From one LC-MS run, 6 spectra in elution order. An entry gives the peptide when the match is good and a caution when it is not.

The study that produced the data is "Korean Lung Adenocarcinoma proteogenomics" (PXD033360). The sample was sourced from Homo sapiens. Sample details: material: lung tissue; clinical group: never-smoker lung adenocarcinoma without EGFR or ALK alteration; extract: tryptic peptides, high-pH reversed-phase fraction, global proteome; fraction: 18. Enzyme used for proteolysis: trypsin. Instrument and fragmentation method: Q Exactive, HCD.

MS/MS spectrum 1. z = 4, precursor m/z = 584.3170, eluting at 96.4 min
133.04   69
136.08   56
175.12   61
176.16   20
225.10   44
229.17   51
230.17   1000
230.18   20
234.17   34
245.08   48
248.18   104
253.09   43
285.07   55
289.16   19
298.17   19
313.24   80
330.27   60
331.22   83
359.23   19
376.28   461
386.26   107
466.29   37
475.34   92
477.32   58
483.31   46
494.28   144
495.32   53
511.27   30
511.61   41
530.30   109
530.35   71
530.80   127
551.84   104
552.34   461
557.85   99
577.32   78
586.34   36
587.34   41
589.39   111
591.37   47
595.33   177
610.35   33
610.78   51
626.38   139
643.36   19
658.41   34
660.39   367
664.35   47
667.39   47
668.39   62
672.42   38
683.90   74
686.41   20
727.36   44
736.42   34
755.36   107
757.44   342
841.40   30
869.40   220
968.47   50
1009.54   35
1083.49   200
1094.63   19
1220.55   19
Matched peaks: 376.28 is y1 | 477.32 is y2 | 591.37 is y3 | 660.39 is y4 | 757.44 is y5 | 557.85 is y6^2 | 626.38 is y7^2 | 683.90 is y8^2 | 331.22 is b1 | 494.28 is b2 | 595.33 is b3 | 755.36 is b4 | 869.40 is b5 | 968.47 is b6 | 1083.49 is b7 | 1220.55 is b8 | 610.78 is b8^2 | 643.36 is y4-NH3 | 577.32 is b3-H2O | 466.29 is a2 | 727.36 is a4 | 841.40 is a5 | 225.10 is internal DH-CO | 253.09 is internal DH | 495.32 is internal HK(tmt) | 610.35 is internal DHK(tmt) | 133.04 is C(cam) immonium | 136.08 is Y immonium | 230.17 is tag ion
Plausible peptides:
#1 (tmt)-TYTC(cam)NVDHK(tmt)PS(-h2o)NTK(tmt)	90%
PTMs: a TMT 6/10/11-plex tag on the N-terminus, carbamidomethylation on C4, a TMT 6/10/11-plex tag on K9, dehydration on S11 and a TMT 6/10/11-plex tag on K14; Explained intensity: 64%; Bond coverage: 13 of 13

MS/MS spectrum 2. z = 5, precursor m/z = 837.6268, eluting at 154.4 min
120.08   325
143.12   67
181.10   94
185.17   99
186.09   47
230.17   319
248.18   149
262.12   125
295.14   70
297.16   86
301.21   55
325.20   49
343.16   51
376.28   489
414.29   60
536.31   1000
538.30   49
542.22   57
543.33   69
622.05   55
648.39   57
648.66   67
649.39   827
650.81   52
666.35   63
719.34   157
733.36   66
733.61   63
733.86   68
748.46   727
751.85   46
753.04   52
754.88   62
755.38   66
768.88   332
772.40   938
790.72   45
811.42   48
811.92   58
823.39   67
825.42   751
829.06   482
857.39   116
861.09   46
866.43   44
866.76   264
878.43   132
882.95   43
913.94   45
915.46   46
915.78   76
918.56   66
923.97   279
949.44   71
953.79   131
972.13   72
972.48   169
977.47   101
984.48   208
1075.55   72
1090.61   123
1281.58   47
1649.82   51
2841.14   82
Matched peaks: 376.28 is y1 | 536.31 is y2 | 649.39 is y3 | 325.20 is y3^2 | 748.46 is y4 | 918.56 is y6 | 1090.61 is y8 | 301.21 is b1 | 414.29 is b2 | 543.33 is b3 | 772.40 is b5 | 984.48 is b7 | 650.81 is b9^2 | 719.34 is b10^2 | 768.88 is b11^2 | 1649.82 is b12 | 825.42 is b12^2 | 923.97 is y15-NH3^2 | 755.38 is b5-NH3 | 186.09 is internal NA | 262.12 is internal FN | 343.16 is internal NDL | 542.22 is internal PNTND | 120.08 is F immonium | 230.17 is tag ion
Plausible peptides:
#1 (tmt)-ALENDPDC(cam)RHVIPM(ox)NPNTNDLFNAVGDGIVLC(cam)K(tmt) picked at isotope +1	55%
#2 (tmt)-ALENDPDC(cam)RHVIP(ox)MNPNTNDLFNAVGDGIVLC(cam)K(tmt) picked at isotope +1	10%
#3 (tmt)-ALENDPDC(cam)RHVIPMNP(ox)NTNDLFNAVGDGIVLC(cam)K(tmt) picked at isotope +1	10%

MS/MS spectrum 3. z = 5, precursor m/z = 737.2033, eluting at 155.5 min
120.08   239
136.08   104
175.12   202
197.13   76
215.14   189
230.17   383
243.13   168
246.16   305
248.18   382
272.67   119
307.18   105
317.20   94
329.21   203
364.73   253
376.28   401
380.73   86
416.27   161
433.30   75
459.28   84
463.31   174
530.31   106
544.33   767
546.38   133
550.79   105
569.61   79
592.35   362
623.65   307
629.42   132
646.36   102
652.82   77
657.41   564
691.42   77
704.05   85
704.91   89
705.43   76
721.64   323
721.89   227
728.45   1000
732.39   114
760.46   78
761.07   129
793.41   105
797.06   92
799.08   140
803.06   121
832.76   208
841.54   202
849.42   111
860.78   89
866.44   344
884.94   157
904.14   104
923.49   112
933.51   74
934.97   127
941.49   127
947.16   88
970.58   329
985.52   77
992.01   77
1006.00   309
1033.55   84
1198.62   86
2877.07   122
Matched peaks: 175.12 is y1 | 246.16 is y2 | 550.79 is y9^2 | 933.51 is y14^2 | 646.36 is y15^3 | 1033.55 is y16^2 | 761.07 is y18^3 | 799.08 is y19^3 | 832.76 is y20^3 | 866.44 is y21^3 | 904.14 is y22^3 | 947.16 is y23^3 | 317.20 is b1 | 416.27 is b2 | 544.33 is b3 | 657.41 is b4 | 728.45 is b5 | 841.54 is b6 | 970.58 is b7 | 629.42 is a4 | 197.13 is internal IT-H2O | 215.14 is internal IT | 243.13 is internal IE | 230.17 is tag ion
Plausible peptides:
#1 (tmt)-SVQLAIEITTNSQEAAAK(tmt)HEAQRLEQEAR picked at isotope +2	95%
PTMs: a TMT 6/10/11-plex tag on the N-terminus and a TMT 6/10/11-plex tag on K18; Explained intensity: 49%; Bond coverage: 17 of 28; Taxon: Homo sapiens

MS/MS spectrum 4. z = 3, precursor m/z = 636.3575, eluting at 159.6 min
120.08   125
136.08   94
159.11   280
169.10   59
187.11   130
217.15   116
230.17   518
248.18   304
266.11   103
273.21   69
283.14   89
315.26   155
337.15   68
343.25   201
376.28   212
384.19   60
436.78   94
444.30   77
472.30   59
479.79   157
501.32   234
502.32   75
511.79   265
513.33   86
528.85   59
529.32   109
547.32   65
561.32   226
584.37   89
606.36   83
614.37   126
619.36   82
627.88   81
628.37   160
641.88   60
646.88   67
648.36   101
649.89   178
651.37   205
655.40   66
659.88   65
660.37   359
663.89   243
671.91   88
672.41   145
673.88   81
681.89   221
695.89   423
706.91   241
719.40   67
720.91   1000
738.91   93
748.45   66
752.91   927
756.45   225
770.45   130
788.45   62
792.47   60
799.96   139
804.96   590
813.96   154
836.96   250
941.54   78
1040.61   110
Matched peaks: 217.15 is y2 | 343.25 is b1 | 444.30 is b2 | 501.32 is b3 | 648.36 is b4 | 719.40 is b5 | 511.79 is b7^2 | 561.32 is b8^2 | 660.37 is b10^2 | 695.89 is b11^2 | 752.91 is b12^2 | 655.40 is b5-CH4SO | 651.37 is b10-H2O^2 | 836.96 is b14-H2O^2 | 315.26 is a1 | 384.19 is internal PTAN | 120.08 is F immonium | 230.17 is tag ion
Plausible peptides:
#1 (tmt)-LTGM(ox)AFRVPTANVSVV	99%
PTMs: a TMT 6/10/11-plex tag on the N-terminus and oxidation on M4; Explained intensity: 39%; Bond coverage: 11 of 15; Taxon: Homo sapiens; Cleavage: one end was not made by the enzyme

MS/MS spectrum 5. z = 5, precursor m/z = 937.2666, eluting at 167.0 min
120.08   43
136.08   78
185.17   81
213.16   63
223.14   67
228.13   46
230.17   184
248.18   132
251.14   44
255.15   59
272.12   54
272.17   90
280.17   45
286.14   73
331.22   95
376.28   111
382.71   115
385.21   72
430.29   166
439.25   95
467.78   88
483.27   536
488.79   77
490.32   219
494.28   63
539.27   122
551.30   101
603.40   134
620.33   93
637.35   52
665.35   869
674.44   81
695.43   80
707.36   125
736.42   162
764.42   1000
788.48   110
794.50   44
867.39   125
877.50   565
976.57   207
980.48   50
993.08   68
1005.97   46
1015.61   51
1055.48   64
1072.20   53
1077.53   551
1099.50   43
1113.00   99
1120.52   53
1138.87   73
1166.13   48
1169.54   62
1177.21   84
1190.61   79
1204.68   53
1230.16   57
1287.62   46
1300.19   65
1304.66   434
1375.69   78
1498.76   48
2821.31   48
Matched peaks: 272.17 is y2 | 483.27 is y4 | 620.33 is y5 | 707.36 is y6 | 867.39 is y7 | 980.48 is y8 | 1077.53 is y9 | 539.27 is y9^2 | 1190.61 is y10 | 1304.66 is y11 | 1375.69 is y12 | 331.22 is b1 | 494.28 is b2 | 551.30 is b3 | 665.35 is b4 | 764.42 is b5 | 877.50 is b6 | 976.57 is b7 | 1204.68 is b9 | 255.15 is y2-NH3 | 1287.62 is y11-NH3 | 637.35 is a4 | 736.42 is a5 | 185.17 is internal VL-CO | 213.16 is internal VL | 228.13 is internal NL | 272.12 is internal DGV | 286.14 is internal LDG | 385.21 is internal VLDG | 120.08 is F immonium | 136.08 is Y immonium | 230.17 is tag ion
Plausible peptides:
#1 (tmt)-TYGNVLVLDGVIQC(cam)TERDEFSYQEM(ox)IANLPLC(cam)SHPNPR picked at isotope +1	85%
PTMs: a TMT 6/10/11-plex tag on the N-terminus, carbamidomethylation on C14, oxidation on M25 and carbamidomethylation on C32; Explained intensity: 71%; Bond coverage: 18 of 37; Taxon: Homo sapiens

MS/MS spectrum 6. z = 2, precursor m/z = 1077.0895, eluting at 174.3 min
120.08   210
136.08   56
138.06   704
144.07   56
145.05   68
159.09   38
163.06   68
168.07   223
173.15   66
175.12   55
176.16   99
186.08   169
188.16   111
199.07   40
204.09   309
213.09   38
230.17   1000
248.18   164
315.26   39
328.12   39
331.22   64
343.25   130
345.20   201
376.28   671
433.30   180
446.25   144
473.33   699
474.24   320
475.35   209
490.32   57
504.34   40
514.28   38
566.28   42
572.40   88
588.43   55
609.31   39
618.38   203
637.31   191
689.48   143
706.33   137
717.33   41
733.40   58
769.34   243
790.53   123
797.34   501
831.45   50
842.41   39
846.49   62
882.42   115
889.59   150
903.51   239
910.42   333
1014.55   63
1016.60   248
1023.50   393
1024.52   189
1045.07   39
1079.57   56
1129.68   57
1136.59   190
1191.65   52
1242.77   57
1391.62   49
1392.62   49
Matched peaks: 376.28 is y1 | 433.30 is y2 | 504.34 is y3 | 618.38 is y4 | 733.40 is y5 | 846.49 is y6 | 903.51 is y7 | 1016.60 is y8 | 1129.68 is y9 | 1242.77 is y10 | 345.20 is b1 | 474.24 is b2 | 637.31 is b3 | 797.34 is b4 | 910.42 is b5 | 1023.50 is b6 | 1136.59 is b7 | 446.25 is a2 | 609.31 is a3 | 769.34 is a4 | 882.42 is a5 | 136.08 is Y immonium | 230.17 is tag ion
Plausible peptides:
#1 (tmt)-DEYC(cam)ILILGLDNAGK(tmt) picked at isotope +1	99%
PTMs: a TMT 6/10/11-plex tag on the N-terminus, carbamidomethylation on C4 and a TMT 6/10/11-plex tag on K15; Explained intensity: 52%; Bond coverage: 14 of 14; Taxon: Homo sapiens